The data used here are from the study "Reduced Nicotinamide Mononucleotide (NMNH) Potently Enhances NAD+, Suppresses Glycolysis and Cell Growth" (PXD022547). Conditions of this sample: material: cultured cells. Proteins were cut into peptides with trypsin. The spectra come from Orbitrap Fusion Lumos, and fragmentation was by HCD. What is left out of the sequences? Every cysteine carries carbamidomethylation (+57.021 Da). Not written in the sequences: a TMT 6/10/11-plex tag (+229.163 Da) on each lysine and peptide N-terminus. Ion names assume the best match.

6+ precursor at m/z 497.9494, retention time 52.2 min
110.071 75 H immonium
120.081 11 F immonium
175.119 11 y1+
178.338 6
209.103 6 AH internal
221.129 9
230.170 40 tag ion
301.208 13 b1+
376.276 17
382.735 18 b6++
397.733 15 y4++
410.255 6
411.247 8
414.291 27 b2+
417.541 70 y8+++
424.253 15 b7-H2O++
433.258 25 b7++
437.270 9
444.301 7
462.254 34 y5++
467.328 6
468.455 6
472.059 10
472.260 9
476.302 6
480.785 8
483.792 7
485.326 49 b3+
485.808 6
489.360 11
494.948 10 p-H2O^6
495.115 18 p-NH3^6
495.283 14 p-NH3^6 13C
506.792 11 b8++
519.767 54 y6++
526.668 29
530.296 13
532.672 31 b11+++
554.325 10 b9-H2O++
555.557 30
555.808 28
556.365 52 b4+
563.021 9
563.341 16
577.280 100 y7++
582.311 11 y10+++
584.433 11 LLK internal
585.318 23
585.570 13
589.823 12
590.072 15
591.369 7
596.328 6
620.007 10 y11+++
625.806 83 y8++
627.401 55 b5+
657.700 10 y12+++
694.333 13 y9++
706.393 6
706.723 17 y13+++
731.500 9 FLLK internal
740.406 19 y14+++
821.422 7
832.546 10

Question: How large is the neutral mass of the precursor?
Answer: The neutral mass is 2981.653 Da, from (m/z − 1.00728) × 6.

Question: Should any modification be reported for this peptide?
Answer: The answer is no.

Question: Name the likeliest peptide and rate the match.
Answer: {"AIAAAHTFLLKHPDDEMMKR": 0.99}

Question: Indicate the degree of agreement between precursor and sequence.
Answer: -0.8 ppm, based on a calculated m/z of 497.9498.

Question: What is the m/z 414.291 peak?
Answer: The ion at m/z 414.291 is b2+, corresponding to the first 2 residues (AI), charge 1+.